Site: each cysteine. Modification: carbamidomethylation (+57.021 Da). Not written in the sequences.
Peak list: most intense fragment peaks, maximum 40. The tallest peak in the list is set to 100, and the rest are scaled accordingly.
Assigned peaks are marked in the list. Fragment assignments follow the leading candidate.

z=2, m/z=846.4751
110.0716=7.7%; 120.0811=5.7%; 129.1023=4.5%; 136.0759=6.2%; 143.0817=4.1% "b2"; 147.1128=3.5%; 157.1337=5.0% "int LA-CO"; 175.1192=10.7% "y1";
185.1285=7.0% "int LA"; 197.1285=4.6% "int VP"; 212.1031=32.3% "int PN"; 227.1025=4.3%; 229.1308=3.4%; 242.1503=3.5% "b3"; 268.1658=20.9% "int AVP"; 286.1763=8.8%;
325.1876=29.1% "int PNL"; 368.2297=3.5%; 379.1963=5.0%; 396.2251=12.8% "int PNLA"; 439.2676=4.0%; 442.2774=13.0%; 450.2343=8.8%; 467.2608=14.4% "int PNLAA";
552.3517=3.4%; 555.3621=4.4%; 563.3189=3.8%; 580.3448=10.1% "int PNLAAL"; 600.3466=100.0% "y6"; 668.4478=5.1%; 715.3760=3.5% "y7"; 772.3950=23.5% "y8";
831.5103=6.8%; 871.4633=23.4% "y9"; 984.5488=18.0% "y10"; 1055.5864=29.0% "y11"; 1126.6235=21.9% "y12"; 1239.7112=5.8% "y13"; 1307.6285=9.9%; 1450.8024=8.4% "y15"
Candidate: AAVPNLAALVGDPSAAVR, probability 99%
Error: -0.6 ppm
Share of listed intensity explained: 78%
Bonds covered: 11 of 17

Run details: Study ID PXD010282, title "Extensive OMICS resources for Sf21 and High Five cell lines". Species listed for the study: Spodoptera frugiperda and Trichoplusia ni. Digested with trypsin. Where isotope peaks gave a fragment's charge, it was converted to its singly charged m/z.